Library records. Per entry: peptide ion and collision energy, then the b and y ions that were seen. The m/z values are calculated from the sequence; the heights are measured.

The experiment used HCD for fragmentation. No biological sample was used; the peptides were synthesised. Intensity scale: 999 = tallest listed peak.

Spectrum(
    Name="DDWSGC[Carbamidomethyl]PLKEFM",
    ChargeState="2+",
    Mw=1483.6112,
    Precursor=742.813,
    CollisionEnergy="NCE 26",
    mz_array=np.array([150.058,231.061,297.127,417.140,426.169,462.720,504.173,530.232,554.264,561.194,594.753,627.786,667.348,668.287,721.225,764.401,818.277,924.432,931.361,981.453,1059.456,1068.485,1188.499,1254.565,1335.567]),
    intensity_array=np.array([919,150,969,500,100,10,310,100,470,80,529,270,50,190,400,999,20,180,260,460,100,639,979,30,190]),
    ion=["y1","b2","y2","b3","y3","y7 2+","b4","b9 2+","y4","b5","b10 2+","y10 2+","y5","b11 2+","b6","y6","b7","y7","b8","y8","b9","y9","b10","y10","b11"]
)

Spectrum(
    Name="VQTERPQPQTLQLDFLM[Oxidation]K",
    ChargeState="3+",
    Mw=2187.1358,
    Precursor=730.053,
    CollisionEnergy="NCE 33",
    mz_array=np.array([147.113,228.134,294.148,329.182,407.232,420.222,468.749,554.301,583.302,614.326,669.328,675.360,711.378,782.412,839.437,910.470,930.488,981.012,1021.522,1023.554,1045.041,1064.548,1124.602,1165.596,1278.680,1349.713]),
    intensity_array=np.array([444,929,542,77,202,93,56,390,114,203,356,79,52,365,999,281,121,714,62,257,59,135,289,103,102,89]),
    ion=["y1","b2","y2","b3","y3","b7 2+","b8 2+","y4","b10 2+","b5","y5","y11 2+","b6","y6","b7","y7","y15 2+","y16 2+","b17 2+","y8","y17 2+","b9","y9","b10","b11","y11"]
)

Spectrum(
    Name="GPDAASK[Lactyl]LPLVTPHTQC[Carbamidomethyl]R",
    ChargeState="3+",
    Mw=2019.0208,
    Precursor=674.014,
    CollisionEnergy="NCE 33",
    mz_array=np.array([155.081,175.119,270.108,341.146,406.711,412.183,455.237,499.215,699.331,804.930,812.415,909.468,1022.552,1121.620]),
    intensity_array=np.array([284,138,999,380,17,198,57,50,102,74,198,30,82,20]),
    ion=["b2","y1","b3","b4","b8 2+","b5","b9 2+","b6","b7","y13 2+","b8","b9","b10","b11"]
)